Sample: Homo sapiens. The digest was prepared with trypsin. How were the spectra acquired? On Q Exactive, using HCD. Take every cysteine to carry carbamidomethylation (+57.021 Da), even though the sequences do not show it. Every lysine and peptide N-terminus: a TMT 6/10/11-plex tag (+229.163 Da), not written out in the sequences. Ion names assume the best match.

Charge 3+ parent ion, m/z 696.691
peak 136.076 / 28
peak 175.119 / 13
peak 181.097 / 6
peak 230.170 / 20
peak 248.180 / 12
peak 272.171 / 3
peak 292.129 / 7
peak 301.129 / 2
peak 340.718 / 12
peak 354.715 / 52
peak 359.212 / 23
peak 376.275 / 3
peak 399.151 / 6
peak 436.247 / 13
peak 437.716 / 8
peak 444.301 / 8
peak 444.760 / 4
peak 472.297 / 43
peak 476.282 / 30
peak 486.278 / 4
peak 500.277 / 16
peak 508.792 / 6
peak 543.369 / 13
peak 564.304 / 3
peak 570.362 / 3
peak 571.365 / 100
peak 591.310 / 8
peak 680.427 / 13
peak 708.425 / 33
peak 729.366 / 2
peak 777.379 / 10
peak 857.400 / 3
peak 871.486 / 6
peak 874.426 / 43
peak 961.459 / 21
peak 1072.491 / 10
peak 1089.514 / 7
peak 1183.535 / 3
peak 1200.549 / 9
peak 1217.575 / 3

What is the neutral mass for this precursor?
First m/z − 1.00728, then × 3: 2087.051 Da.

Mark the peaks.
y(1) +R (175.119); y(4) +TSL (476.282); y(5) +D (591.310); y(7) +GE (777.379); y(8) +P (874.426); y(8)(2+) (437.716); y(9) +S (961.459); y(10) +Q (1089.514); y(11) +Q (1217.575); b(1) +E (359.212); b(2) +L (472.297); b(3) +V (571.365); b(4) +H (708.425); b(4)(2+) (354.715); b(5) +Y (871.486); b(5)(2+) (436.247); b(6)(2+) +Q (500.277); b(7)(2+) +Q (564.304); y(8)-NH3 (857.400); y(10)-NH3 (1072.491); y(11)-NH3 (1200.549); a(2) (444.301); a(3) (543.369); a(4) (680.427); int. YQ (292.129); int. HY (301.129); int. PGED (399.151); immonium Y (136.076); cleaved tag (230.170)

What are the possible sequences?
ELVHYQQSPGEDTSLR
How sure: very high, 99%

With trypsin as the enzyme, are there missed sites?
Missed cleavages: none.